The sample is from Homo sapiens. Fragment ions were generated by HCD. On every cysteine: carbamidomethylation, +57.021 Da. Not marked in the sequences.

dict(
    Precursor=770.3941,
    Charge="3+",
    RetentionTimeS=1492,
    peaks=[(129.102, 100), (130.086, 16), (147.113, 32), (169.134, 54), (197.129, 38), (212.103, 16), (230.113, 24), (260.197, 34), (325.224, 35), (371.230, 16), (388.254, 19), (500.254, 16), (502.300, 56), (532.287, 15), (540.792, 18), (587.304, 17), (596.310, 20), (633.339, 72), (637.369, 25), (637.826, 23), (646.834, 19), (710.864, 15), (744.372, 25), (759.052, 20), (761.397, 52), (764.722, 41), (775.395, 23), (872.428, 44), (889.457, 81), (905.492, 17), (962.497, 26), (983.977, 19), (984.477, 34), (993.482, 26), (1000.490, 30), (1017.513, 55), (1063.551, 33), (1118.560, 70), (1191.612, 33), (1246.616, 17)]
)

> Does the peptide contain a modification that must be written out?
None.

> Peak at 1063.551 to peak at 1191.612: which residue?
It works out to 128.061, which fits glutamine (Q) (residue mass 128.059).

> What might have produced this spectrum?
PVKPTGGPGGGGTQTQQQMNQLK
Est. probability: 99%
Alternatives: none close

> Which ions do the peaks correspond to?
y1-H2O	129.102
y1-NH3	130.086
y1	147.113
a2	169.134
b2	197.129
internal GGP	212.103
internal TQ	230.113
y2	260.197
b3	325.224
y3-NH3	371.230
y3	388.254
y4	502.300
b13 2+	532.287
b14-H2O 2+	587.304
b14 2+	596.310
y5	633.339
b7	637.369
b15-H2O 2+	637.826
b15 2+	646.834
b16 2+	710.864
y6-NH3	744.372
y6	761.397
precursor-NH3 3+	764.722
y7-NH3	872.428
y7	889.457
b11	905.492
b12	962.497
y20-H2O 2+	983.977
y20-NH3 2+	984.477
y8-NH3	1000.490
y8	1017.513
b13	1063.551
y9	1118.560
b14	1191.612
y10	1246.616

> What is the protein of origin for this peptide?
Probable ATP-dependent RNA helicase DDX6 (DDX6, P26196), residues 24 to 46.

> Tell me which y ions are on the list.
y1, y2, y3, y4, y5, y6, y7, y8, y9 and y10.

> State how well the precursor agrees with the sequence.
The theoretical value, m/z 770.3937, yields a relative error of +0.5 ppm.

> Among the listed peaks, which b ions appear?
b2, b3, b7, b11, b12, b13, b14, b15 and b16.